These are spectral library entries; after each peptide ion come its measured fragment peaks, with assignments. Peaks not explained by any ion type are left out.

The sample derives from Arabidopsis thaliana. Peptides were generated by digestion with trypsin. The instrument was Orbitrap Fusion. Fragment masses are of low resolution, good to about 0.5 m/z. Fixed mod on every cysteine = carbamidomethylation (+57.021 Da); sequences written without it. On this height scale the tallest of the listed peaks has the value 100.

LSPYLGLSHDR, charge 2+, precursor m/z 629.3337
```text
136.25	6 [immonium Y]
173.33	7 [a2]
175.21	9 [y1]
201.32	7 [b2]
399.36	3 [y7++]
427.30	4 [y3]
433.44	6 [a4]
461.41	4 [b4]
514.42	9 [y4]
529.59	100 [y9++]
573.10	16 [y10++]
620.28	12 [prec-H2O++]
684.46	28 [y6]
797.48	20 [y7]
798.52	9 [y7 isotope]
803.52	3 [a8]
942.64	2 [y8-H2O]
960.56	8 [y8]
961.60	5 [y8 isotope]
1057.59	13 [y9]
1058.59	8 [y9 isotope]
1144.66	1 [y10]
```
Conf.: high, 99%

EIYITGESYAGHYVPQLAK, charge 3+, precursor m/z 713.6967
```text
129.16	20 [y1-H2O]
136.13	53 [immonium Y]
147.20	17 [y1]
201.23	11 [y2-NH3]
215.18	50 [a2]
243.14	22 [b2]
260.32	10 [b4++]
331.36	10 [y3]
339.33	7 [b6++]
388.35	14 [b3-H2O]
406.29	11 [b3]
491.33	8 [a4]
556.42	27 [y5]
557.43	10 [y5 isotope]
667.63	19 [y12++]
760.61	40 [y14++]
811.20	100 [y15++]
865.53	12 [a8]
867.77	39 [y16++]
949.34	49 [y17++]
955.64	10 [y8]
1012.62	14 [y9]
```
Conf.: high, 99%

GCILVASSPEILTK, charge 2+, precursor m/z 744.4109
```text
129.26	10 [y1-H2O]
147.14	10 [y1]
201.12	10 [b2-NH3]
218.19	58 [b2]
248.19	9 [y2]
331.28	76 [b3]
361.32	11 [y3]
416.38	9 [a4]
444.35	35 [b4]
445.30	8 [b4 isotope]
474.43	9 [y4]
515.38	18 [a5]
543.39	15 [b5]
544.41	6 [b5 isotope]
585.49	5 [y5-H2O]
614.41	10 [b6]
700.53	27 [y6]
735.78	23 [prec-H2O++]
787.55	23 [y7]
874.54	56 [y8]
875.52	26 [y8 isotope]
927.60	5 [y9-H2O]
928.59	5 [y9-NH3]
945.61	100 [y9]
946.58	49 [y9 isotope]
1026.62	6 [y10-H2O]
1044.71	68 [y10]
1045.67	41 [y10 isotope]
1139.69	5 [y11-H2O]
1157.75	51 [y11]
1158.72	30 [y11 isotope]
1270.89	8 [y12]
1271.83	5 [y12 isotope]
```
Conf.: high, 99%

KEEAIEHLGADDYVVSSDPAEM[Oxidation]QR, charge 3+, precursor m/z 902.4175
```text
136.25	6 [immonium Y]
175.21	11 [y1]
258.25	9 [b2]
374.36	10 [y6++]
441.24	6 [b4-NH3]
597.59	14 [b11++]
650.41	11 [y5]
655.08	13 [b12++]
683.31	15 [b6-NH3]
736.28	26 [b13++]
747.35	45 [y6]
748.43	18 [y6 isotope]
786.23	100 [b14++]
835.65	54 [b15++]
949.48	16 [y8]
979.80	35 [b18++]
1036.51	47 [y9]
1037.48	23 [y9 isotope]
1135.58	33 [y10]
1136.54	15 [y10 isotope]
1234.75	9 [y11]
```
Conf.: high, 99%